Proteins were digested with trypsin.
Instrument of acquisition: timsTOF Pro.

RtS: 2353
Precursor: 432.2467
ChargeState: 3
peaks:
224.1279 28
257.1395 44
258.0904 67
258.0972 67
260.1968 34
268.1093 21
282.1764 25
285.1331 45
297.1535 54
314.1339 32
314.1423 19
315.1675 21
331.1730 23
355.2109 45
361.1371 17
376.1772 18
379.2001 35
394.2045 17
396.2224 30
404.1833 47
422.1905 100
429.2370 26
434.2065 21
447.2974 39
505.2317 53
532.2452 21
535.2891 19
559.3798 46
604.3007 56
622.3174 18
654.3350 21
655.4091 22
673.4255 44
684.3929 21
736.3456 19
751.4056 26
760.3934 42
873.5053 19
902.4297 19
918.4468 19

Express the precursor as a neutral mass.
With 1.00728 as the proton mass, (m/z − 1.00728) × 3 = 1293.718 Da.

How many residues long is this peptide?
Residue count: 11.

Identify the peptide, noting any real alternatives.
FHHTVNLSVLK
Certainty: 0.99

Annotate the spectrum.
257.1395 is a(2) | 260.1968 is y(2) | 285.1331 is b(2) | 297.1535 is int(TVN-18) | 315.1675 is int(TVN) | 394.2045 is a(3) | 404.1833 is b(3)-18 | 422.1905 is b(3) | 505.2317 is b(4)-18 | 559.3798 is y(5) | 604.3007 is b(5)-18 | 622.3174 is b(5) | 655.4091 is y(6)-18 | 673.4255 is y(6) | 736.3456 is b(6) | 918.4468 is b(8)-18

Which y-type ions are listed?
y2, y5 and y6.

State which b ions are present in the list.
b2, b3, b5 and b6.